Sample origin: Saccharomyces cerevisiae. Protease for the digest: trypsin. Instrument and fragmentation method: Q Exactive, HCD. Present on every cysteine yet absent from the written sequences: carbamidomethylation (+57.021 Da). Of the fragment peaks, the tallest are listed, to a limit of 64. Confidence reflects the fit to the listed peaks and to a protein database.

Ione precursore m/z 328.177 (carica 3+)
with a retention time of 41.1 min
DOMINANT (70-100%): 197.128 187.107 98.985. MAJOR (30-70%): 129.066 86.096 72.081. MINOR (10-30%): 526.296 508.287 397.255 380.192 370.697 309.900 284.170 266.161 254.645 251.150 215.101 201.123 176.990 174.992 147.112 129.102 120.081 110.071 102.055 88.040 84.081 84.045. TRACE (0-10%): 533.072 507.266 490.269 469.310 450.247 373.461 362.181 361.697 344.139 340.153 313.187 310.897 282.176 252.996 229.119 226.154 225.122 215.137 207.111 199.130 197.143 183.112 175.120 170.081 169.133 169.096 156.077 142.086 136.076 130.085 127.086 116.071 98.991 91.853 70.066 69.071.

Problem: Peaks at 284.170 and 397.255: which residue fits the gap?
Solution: The difference is 113.085, which corresponds to leucine or isoleucine (L/I), residue mass 113.084.

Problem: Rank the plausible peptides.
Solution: EIDVELHK
Confidence: 0.99
Other contenders: nothing close

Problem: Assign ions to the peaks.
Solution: {"Imm-V": 72.081, "Imm-E-H2O": 84.045, "Imm-K-NH3": 84.081, "Imm-L/I": 86.096, "Imm-D": 88.040, "a1": 102.055, "Imm-H": 110.071, "y1-H2O": 129.102, "y1-NH3": 130.085, "y1": 147.112, "y3 2+": 199.130, "a2": 215.137, "b2-H2O": 225.122, "y4-H2O 2+": 254.645, "y2-H2O": 266.161, "y2": 284.170, "y5 2+": 313.187, "b3-H2O": 340.153, "y6-H2O 2+": 361.697, "y6-NH3 2+": 362.181, "y6 2+": 370.697, "internal ELH": 380.192, "y3": 397.255, "y4-H2O": 508.287, "y4": 526.296}